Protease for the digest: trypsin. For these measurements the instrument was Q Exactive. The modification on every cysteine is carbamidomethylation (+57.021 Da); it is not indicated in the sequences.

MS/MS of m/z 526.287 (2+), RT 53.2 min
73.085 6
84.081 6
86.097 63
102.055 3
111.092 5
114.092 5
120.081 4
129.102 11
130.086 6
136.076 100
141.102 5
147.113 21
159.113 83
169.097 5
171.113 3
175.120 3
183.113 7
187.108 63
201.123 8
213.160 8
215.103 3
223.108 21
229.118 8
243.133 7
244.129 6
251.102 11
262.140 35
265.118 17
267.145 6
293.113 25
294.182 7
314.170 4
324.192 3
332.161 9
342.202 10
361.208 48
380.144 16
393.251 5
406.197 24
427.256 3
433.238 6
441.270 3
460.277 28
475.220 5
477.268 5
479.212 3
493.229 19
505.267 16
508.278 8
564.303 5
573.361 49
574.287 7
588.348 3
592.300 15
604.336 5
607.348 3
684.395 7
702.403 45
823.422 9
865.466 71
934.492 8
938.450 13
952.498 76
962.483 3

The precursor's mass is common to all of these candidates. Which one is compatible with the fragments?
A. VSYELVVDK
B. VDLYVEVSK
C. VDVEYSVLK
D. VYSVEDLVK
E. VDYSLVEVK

Option A: VSYELVVDK. Per candidate, the matched b and y ions number 12 for A, 3 for B, 4 for C, 3 for D and 3 for E.

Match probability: 99%
Marked peaks: 136.076 = immonium Y, 159.113 = a2, 952.498 = y8, 865.466 = y7, 187.108 = b2, 86.097 = immonium L/I, 573.361 = y5, 361.208 = y3, 702.403 = y6, 262.140 = y2, 460.277 = y4, 293.113 = int(YE), 406.197 = int(YEL), 223.108 = int(SY-CO), 147.113 = y1, 493.229 = int(SYEL), 265.118 = int(YE-CO), 380.144 = int(SYE), 505.267 = int(YELV), 592.300 = b5, 251.102 = int(SY), 129.102 = y1-H2O, 342.202 = int(ELV), 332.161 = b3-H2O, 934.492 = y8-H2O, 213.160 = int(LV), 243.133 = int(EL), 684.395 = y6-H2O, 574.287 = b5-H2O, 130.086 = y1-NH3, 433.238 = y7(2+), 84.081 = immonium K-NH3, 244.129 = y2-H2O, 169.097 = b2-H2O, 564.303 = a5, 314.170 = int(VVD), 215.103 = int(VD), 324.192 = int(ELV-H2O), 479.212 = b4, 102.055 = immonium E, 441.270 = int(ELVV), 427.256 = int(LVVD)